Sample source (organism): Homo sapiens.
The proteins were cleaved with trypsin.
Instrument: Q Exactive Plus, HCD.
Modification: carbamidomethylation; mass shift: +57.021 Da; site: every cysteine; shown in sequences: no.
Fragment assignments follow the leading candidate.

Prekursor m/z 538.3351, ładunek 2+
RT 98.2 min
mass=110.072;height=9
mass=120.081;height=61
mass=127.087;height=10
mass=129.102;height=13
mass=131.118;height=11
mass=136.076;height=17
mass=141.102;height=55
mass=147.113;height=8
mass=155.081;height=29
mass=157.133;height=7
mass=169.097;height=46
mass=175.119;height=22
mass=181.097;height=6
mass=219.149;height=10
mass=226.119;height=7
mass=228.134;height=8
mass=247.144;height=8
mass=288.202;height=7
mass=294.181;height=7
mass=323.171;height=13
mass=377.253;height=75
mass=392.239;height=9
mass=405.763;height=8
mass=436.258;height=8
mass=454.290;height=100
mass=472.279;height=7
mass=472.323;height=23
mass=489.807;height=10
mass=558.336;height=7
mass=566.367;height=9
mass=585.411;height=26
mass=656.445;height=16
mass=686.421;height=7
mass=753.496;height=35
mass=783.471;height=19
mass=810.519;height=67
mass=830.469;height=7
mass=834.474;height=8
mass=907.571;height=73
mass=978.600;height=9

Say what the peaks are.
- y1+ +R, 175.119
- y2+ +L, 288.202
- y4+ +AL, 472.323
- y5+ +L, 585.411
- y6+ +A, 656.445
- y7+ +P, 753.496
- y7++, 377.253
- y8+ +G, 810.519
- y8++, 405.763
- y9+ +P, 907.571
- y9++, 454.290
- y10+ +A, 978.600
- y10++, 489.807
- b2+ +PA, 169.097
- b4+ +PG, 323.171
- a2+, 141.102
- int(PG-CO), 127.087
- int(PG), 155.081
- int(APG), 226.119
- int(PGPAL), 436.258

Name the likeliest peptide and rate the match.
- PAPGPALALLR	very strong, 99%